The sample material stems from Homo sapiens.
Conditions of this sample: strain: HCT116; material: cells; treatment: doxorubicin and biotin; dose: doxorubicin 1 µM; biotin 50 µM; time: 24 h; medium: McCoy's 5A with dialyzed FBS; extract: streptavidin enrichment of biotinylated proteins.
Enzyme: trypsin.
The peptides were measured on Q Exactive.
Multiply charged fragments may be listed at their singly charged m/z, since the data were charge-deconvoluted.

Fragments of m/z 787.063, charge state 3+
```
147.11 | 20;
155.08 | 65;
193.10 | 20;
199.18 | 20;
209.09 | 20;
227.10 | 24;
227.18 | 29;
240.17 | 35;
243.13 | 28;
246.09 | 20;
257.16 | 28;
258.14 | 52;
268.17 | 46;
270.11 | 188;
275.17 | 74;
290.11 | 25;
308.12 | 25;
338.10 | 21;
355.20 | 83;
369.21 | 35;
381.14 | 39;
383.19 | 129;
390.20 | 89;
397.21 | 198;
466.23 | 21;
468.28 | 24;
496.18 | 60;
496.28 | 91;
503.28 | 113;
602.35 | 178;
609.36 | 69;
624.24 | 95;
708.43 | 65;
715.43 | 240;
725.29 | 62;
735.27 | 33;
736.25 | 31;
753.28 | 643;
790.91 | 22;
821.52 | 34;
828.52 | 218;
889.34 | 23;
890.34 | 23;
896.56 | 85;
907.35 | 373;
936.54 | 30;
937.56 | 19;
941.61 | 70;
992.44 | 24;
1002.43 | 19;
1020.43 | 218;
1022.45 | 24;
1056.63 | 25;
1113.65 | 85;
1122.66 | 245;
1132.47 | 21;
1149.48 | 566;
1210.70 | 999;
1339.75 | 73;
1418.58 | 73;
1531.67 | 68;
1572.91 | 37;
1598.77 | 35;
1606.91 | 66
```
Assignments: {"y1": 147.11, "PG internal": 155.08, "II-CO internal": 199.18, "EP-H2O internal": 209.09, "EP internal": 227.10, "II internal": 227.18, "LE internal": 243.13, "y2-H2O": 257.16, "y2-NH3": 258.14, "PGL internal": 268.17, "PGD internal": 270.11, "y2": 275.17, "PGDI internal": 383.19, "y3": 390.20, "EPGL internal": 397.21, "b5": 496.18, "PGDII internal": 496.28, "y4": 503.28, "y5": 602.35, "PGDIII internal": 609.36, "b6": 624.24, "y6": 715.43, "a7": 725.29, "b7-H2O": 735.27, "b7-NH3": 736.25, "b7": 753.28, "y7": 828.52, "b9-H2O": 889.34, "b9-H2O iso1": 890.34, "b9": 907.35, "y8": 941.61, "a10": 992.44, "b10-H2O": 1002.43, "b10": 1020.43, "y9": 1056.63, "y10": 1113.65, "b11": 1149.48, "y11": 1210.70, "y12": 1339.75, "b14": 1418.58, "b15": 1531.67, "y15": 1606.91}
Candidate: HGEGDQEPGLEPGDIIIVLDQK 99%
Modifications: none; Chemical formula: C102H163N27O37; Calculated monoisotopic mass: 2358.1703 Da; Share of listed intensity explained: 85%; Backbone bonds with an ion: 16 of 21; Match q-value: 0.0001; Source protein: DnaJ homolog subfamily A member 1 (DNAJA1, P31689); Location: 225-246